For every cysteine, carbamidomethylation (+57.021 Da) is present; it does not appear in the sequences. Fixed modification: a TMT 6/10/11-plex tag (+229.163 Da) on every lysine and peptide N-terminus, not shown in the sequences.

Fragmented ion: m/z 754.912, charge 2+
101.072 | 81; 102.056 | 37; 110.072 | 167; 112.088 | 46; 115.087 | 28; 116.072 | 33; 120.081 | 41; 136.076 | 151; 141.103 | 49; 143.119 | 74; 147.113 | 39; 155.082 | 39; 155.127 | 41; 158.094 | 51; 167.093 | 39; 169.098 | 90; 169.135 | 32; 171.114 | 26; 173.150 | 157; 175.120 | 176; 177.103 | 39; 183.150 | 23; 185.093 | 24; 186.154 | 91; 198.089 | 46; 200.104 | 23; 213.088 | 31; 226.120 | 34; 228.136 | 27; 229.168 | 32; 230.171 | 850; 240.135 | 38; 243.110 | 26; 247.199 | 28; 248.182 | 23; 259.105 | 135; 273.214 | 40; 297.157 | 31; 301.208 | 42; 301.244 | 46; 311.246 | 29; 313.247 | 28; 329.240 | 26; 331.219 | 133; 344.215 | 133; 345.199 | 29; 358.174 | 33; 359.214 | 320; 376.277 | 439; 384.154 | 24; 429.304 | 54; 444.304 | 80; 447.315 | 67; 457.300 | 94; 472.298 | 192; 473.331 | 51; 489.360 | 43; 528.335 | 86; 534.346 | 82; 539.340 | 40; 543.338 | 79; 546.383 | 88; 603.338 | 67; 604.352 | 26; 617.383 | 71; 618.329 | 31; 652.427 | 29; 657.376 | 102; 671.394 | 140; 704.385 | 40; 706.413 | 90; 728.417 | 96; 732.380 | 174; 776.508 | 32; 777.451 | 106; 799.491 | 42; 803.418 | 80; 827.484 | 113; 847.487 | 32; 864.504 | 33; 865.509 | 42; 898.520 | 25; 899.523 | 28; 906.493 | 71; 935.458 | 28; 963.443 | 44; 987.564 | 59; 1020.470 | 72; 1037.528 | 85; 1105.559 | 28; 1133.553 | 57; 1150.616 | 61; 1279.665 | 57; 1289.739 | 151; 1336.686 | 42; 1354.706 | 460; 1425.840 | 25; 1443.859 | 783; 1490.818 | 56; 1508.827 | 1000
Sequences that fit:
  EIMEACGIK - 99%
Chemical formula: C59[13C]8H115N13[15N]2O19S2; Monoisotopic mass: 1507.8144 Da; Share of listed intensity explained: 44%; From protein: Succinate--CoA ligase [ADP-forming] subunit alpha (sucD, Q0KE74); Protein positions: 269-277; Taxon: Cupriavidus necator; Order not fixed by the main ion series: none
Matched peaks:
102.056 imm(E)
230.171 tag ion
331.219 a1
345.199 y4-NH3++
359.214 b1
376.277 y1
444.304 a2
472.298 b2
489.360 y2
546.383 y3
603.338 b3
704.385 a4
706.413 y4
732.380 b4
777.451 y5
803.418 b5
906.493 y6
935.458 a6
963.443 b6
1020.470 b7
1037.528 y7
1105.559 a8
1133.553 b8
1150.616 y8
1508.827 precursor

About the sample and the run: Taxonomy: Cupriavidus necator H16. Proteolysis was carried out with trypsin. Acquisition was done on Q Exactive. The peak lists were processed by MaxQuant, which moves fragments of known charge to their 1+ m/z.